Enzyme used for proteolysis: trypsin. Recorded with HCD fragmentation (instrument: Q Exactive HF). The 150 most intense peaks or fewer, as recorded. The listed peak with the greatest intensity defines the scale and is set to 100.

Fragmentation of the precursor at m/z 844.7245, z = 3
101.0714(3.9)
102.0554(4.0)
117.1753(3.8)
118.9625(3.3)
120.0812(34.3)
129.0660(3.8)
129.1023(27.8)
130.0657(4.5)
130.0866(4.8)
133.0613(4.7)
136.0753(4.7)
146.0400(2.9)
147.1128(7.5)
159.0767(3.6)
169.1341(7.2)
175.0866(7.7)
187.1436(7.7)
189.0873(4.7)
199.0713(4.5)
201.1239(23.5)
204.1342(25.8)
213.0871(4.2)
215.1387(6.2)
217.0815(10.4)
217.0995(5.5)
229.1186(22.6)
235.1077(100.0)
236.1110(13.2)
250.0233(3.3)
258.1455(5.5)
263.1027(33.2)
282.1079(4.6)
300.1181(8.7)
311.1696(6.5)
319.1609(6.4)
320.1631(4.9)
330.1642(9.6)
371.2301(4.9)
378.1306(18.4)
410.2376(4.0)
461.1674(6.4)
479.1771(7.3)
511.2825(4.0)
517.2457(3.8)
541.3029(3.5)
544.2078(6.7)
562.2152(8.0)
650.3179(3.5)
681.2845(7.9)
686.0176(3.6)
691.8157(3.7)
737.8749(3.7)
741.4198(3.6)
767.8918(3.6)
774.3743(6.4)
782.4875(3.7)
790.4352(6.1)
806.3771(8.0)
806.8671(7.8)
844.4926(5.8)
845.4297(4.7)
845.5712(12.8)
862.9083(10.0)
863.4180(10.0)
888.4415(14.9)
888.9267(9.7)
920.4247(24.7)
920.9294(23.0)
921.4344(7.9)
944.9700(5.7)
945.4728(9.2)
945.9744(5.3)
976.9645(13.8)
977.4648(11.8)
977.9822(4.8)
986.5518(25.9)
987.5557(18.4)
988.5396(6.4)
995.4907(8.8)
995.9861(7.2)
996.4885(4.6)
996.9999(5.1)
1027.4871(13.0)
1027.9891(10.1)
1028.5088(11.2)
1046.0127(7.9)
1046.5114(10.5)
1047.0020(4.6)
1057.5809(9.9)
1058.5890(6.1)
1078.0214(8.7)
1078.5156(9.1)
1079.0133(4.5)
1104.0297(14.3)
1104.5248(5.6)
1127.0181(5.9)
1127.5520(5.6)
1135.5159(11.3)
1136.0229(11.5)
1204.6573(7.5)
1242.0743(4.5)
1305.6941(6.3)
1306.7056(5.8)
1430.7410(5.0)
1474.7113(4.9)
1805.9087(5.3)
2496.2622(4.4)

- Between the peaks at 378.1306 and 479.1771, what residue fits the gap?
  The step is 101.0465; threonine (T) has residue mass 101.0477 and matches it.

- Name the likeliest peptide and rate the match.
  {"DFDTTLDLTQIRPYGDTM(+15.99)NDGK": "99%"}

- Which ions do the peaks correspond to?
  147.1128 is y1 | 204.1342 is y2 | 319.1609 is y3 | 681.2845 is y6 | 691.8157 is y12^2 | 806.3771 is y14^2 | 862.9083 is y15^2 | 920.4247 is y16^2 | 1027.4871 is y18^2 | 1078.0214 is y19^2 | 1135.5159 is y20^2 | 263.1027 is b2 | 378.1306 is b3 | 479.1771 is b4 | 976.9645 is b17^2 | 129.1023 is y1-H2O | 130.0866 is y1-NH3 | 282.1079 is y5-NH3^2 | 774.3743 is y14-CH4SO^2 | 995.4907 is y18-CH4SO^2 | 1127.0181 is y20-NH3^2 | 461.1674 is b4-H2O | 562.2152 is b5-H2O | 235.1077 is a2 | 187.1436 is int. TL-CO | 189.0873 is int. DT-CO | 199.0713 is int. DT-H2O | 215.1387 is int. TL | 217.0815 is int. DT | 101.0714 is imm. Q | 120.0812 is imm. F | 136.0753 is imm. Y | 236.1110 is a2 isotope | 920.9294 is y16^2 isotope | 921.4344 is y16^2 2nd isotope | 977.4648 is b17^2 isotope | 995.9861 is y18-CH4SO^2 isotope | 996.4885 is y18-CH4SO^2 2nd isotope | 1027.9891 is y18^2 isotope | 1078.5156 is y19^2 isotope | 1079.0133 is y19^2 2nd isotope | 1136.0229 is y20^2 isotope
Likely co-fragmented peptide: VETGVLKPGM(+15.99)VVTFAPVNVTTEVK (3+), giving 229.1186 is b2 | 330.1642 is b3 | 790.4352 is y7 | 986.5518 is y9 | 1057.5809 is y10 | 1204.6573 is y11